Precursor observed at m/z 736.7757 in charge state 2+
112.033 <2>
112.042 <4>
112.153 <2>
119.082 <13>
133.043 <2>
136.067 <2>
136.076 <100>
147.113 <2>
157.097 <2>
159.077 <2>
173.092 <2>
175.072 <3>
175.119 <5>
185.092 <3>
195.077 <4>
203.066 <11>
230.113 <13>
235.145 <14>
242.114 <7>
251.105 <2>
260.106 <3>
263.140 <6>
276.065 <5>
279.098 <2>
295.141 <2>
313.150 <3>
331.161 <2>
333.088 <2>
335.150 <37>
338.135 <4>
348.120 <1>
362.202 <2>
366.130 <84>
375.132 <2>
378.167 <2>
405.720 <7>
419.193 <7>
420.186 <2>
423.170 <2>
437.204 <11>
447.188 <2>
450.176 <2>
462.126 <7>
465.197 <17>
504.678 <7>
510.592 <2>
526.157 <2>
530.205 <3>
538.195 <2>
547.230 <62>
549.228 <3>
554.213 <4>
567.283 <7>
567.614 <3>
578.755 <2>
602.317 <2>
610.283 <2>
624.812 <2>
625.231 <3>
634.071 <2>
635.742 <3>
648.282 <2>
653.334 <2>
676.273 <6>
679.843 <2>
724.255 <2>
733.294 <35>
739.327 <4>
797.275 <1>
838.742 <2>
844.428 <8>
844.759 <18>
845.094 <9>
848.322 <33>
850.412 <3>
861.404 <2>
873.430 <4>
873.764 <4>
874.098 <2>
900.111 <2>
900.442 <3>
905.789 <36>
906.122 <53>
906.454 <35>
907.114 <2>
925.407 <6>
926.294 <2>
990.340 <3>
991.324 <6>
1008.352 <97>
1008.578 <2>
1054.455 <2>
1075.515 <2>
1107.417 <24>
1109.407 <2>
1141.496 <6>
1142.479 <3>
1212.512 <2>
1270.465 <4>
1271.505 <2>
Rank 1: SDYVC[Carbamidomethyl]DGEPDC[Carbamidomethyl]R
Match probability: 99%
Bonds covered: 10 of 11
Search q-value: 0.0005
Protein: Basement membrane-specific heparan sulfate proteoglycan core protein (WBGene00099475, A0A8R1YA67)
Species: Pristionchus pacificus
Order taken from the database: S1-D2
Assignments:
133.04	Imm-C(cam)
136.08	Imm-Y
175.07	a2
175.12	y1
203.07	b2
235.15	int YV-CO
251.11	int DY-CO
260.11	int VC[Carbamidomethyl]
263.14	int YV
276.07	int C[Carbamidomethyl]D
279.10	int DY
333.09	int C[Carbamidomethyl]DG
335.15	y2
338.14	a3
348.12	b3-H2O
366.13	b3
375.13	int VC[Carbamidomethyl]D
378.17	int DYV
423.17	int YVC[Carbamidomethyl]
437.20	a4
447.19	b4-H2O
450.18	y3
462.13	int C[Carbamidomethyl]DGE
465.20	b4
504.68	y8++
530.21	y4-NH3
538.20	int DYVC[Carbamidomethyl]
547.23	y4
554.21	y9++
625.23	b5
635.74	y10++
676.27	y5
733.29	y6
797.28	b7
848.32	y7
990.34	y8-H2O
991.32	y8-NH3
1008.35	y8
1107.42	y9

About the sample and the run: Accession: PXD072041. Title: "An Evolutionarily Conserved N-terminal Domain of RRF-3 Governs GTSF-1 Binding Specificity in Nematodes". Organisms in this study: Caenorhabditis briggsae and Pristionchus pacificus. Cleaved with trypsin. For these measurements the instrument was Q Exactive Plus and fragmentation was done by HCD.